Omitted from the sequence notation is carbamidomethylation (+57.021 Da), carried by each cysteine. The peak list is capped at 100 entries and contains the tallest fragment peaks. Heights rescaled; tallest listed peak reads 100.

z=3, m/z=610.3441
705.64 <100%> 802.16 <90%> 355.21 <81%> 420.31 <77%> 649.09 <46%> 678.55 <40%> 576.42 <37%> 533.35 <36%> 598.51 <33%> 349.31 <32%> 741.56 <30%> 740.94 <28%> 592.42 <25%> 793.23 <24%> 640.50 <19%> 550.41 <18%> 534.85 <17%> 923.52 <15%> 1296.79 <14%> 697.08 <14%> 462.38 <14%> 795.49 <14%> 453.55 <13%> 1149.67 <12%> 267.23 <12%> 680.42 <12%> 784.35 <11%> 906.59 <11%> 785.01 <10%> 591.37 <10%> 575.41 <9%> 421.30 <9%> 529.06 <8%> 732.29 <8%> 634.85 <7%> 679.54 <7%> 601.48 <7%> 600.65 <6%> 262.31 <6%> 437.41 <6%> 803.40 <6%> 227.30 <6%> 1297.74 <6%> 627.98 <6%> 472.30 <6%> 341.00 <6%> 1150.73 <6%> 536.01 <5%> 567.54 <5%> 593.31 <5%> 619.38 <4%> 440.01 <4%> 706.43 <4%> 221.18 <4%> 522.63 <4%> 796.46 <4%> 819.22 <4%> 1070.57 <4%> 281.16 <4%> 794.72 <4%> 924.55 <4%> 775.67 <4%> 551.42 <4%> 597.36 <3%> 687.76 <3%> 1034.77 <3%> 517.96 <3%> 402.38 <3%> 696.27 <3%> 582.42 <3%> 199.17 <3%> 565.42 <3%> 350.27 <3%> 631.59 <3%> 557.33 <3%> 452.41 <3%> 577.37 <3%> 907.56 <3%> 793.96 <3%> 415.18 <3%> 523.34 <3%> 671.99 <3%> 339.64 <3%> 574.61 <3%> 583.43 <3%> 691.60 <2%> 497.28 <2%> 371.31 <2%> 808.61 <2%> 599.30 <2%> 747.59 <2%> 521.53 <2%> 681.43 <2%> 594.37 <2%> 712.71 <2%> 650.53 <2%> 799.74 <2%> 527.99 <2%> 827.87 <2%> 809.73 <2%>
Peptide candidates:
#1 ILPLLQDIQDFLASSR - near certain
PTMs: none
Calculated monoisotopic mass: 1828.0094 Da
Error: +0.6 ppm
Bonds covered: 11 of 15
Residues whose order the peaks leave open: P3-L4, D7-I8, S15-R16
Peak assignments: 262.31 = y(2), 349.31 = y(3), 420.31 = y(4), 533.35 = y(5), 267.23 = y(5) 2+, 680.42 = y(6), 795.49 = y(7), 923.52 = y(8), 462.38 = y(8) 2+, 576.42 = y(10) 2+, 640.50 = y(11) 2+, 697.08 = y(12) 2+, 802.16 = y(14) 2+, 227.30 = b(2), 437.41 = b(4), 550.41 = b(5), 678.55 = b(6), 906.59 = b(8), 1034.77 = b(9), 1149.67 = b(10), 575.41 = b(10) 2+, 1296.79 = b(11), 649.09 = b(11) 2+, 705.64 = b(12) 2+, 740.94 = b(13) 2+, 784.35 = b(14) 2+, 793.23 = y(14)-H2O 2+, 350.27 = y(3) M+1, 421.30 = y(4) M+1, 551.42 = b(5) M+1, 679.54 = b(6) M+1, 681.43 = y(6) M+1, 796.46 = y(7) M+1, 907.56 = b(8) M+1, 924.55 = y(8) M+1, 1150.73 = b(10) M+1, 1297.74 = b(11) M+1

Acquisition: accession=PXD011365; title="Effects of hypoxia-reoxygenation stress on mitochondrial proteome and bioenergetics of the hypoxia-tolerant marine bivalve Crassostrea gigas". Sample organism: Magallana gigas. Sample details: material: gill mitochondria; extract: phosphoprotein-enriched mitochondrial proteins. Protease for the digest: trypsin. Fragments were measured at unit resolution, so match them within 0.5 m/z.